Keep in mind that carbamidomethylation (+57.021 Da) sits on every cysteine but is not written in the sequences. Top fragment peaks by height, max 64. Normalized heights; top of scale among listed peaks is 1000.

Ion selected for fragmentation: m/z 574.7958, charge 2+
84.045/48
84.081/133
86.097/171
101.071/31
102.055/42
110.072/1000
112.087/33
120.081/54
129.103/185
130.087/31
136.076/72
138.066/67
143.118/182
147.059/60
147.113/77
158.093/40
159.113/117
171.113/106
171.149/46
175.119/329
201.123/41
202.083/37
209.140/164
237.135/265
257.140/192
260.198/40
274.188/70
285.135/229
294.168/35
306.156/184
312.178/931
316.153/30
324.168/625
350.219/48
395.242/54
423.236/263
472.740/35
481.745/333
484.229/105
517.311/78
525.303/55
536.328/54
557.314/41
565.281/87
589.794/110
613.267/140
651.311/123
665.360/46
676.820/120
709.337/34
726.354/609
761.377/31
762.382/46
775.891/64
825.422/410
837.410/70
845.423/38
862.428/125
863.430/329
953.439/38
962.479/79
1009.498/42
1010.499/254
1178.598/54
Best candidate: SVHVIEGDHR - very strong
PTMs: none
Elemental formula: C48H77N17O16
Calculated mass: 1147.5734 Da
Cleavages seen: 7 of 9
Neutral mass: 1147.577 Da
Peptide ends: one end was not made by the enzyme
Order taken from the database: S1-V2, G7-D8
Annotated peaks: 110.072 -> Imm-H; 312.178 -> y(2); 324.168 -> b(3); 726.354 -> y(6); 825.422 -> y(7); 481.745 -> y(8)++; 175.119 -> y(1); 237.135 -> internal VH; 423.236 -> b(4); 306.156 -> b(3)-H2O; 86.097 -> Imm-L/I; 209.140 -> internal VH-CO; 613.267 -> y(5); 159.113 -> a(2); 484.229 -> y(4); 962.479 -> y(8); 837.410 -> b(8); 395.242 -> a(4); 350.219 -> internal HVI; 84.045 -> Imm-E-H2O; 665.360 -> b(6); 102.055 -> Imm-E; 158.093 -> y(1)-NH3; 472.740 -> y(8)-H2O++; 294.168 -> y(2)-H2O; 112.087 -> Imm-R-NH3

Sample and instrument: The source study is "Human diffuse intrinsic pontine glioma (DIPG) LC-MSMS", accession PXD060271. The specimen is from Homo sapiens. The sample was digested using trypsin. How were the spectra acquired? On Q Exactive HF, using HCD.